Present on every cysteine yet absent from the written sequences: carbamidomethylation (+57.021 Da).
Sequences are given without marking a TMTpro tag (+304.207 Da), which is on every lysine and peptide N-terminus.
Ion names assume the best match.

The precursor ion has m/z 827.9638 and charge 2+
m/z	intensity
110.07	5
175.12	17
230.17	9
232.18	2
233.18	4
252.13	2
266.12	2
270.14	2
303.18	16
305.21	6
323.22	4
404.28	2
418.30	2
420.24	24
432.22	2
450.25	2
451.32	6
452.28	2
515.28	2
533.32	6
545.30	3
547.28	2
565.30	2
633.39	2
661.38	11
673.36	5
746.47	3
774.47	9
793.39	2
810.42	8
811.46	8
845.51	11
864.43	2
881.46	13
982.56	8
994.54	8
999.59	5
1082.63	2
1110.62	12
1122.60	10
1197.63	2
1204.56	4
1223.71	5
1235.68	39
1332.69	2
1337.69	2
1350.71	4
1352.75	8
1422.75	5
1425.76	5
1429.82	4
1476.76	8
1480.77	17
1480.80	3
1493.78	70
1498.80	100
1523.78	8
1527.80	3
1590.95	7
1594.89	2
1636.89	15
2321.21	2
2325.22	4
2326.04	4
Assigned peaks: [(175.12, "y1+ +R"), (303.18, "y2+ +Q"), (432.22, "y3+ +E"), (545.30, "y4+ +L"), (673.36, "y5+ +Q"), (810.42, "y6+ +H"), (881.46, "y7+ +A"), (994.54, "y8+ +I"), (1122.60, "y9+ +Q"), (1235.68, "y10+ +I"), (420.24, "b1+ +D"), (533.32, "b2+ +I"), (661.38, "b3+ +Q"), (774.47, "b4+ +I"), (845.51, "b5+ +A"), (982.56, "b6+ +H"), (1110.62, "b7+ +Q"), (1223.71, "b8+ +L"), (1352.75, "b9+ +E"), (1480.80, "b10+ +Q"), (793.39, "y6-NH3+"), (864.43, "y7-NH3+"), (633.39, "a3+"), (746.47, "a4+"), (1082.63, "a7+"), (266.12, "int HQ"), (450.25, "int QIAH"), (110.07, "imm H"), (305.21, "tag ion")]
Suggested sequence: DIQIAHQLEQR (prob. 99%)
Mass error: +0.4 ppm
Matched intensity: 43%
Bonds covered: 10 of 10
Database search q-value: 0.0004
Source protein: Mitochondrial inner membrane protein OXA1L isoform X3 (OXA1L, A0A9F2R4T0)
Organism: Python bivittatus

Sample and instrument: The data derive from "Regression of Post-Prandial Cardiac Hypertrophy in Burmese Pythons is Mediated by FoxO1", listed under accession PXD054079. Taxon: Python bivittatus. Conditions of this sample: material: heart ventricle tissue; mixed: pooled feeding timepoints (TMT multiplex). Enzymatic digestion was performed using trypsin. MS/MS acquired on Q Exactive HF-X. Processing: isotope clusters collapsed and converted to charge 1; other peaks left as measured.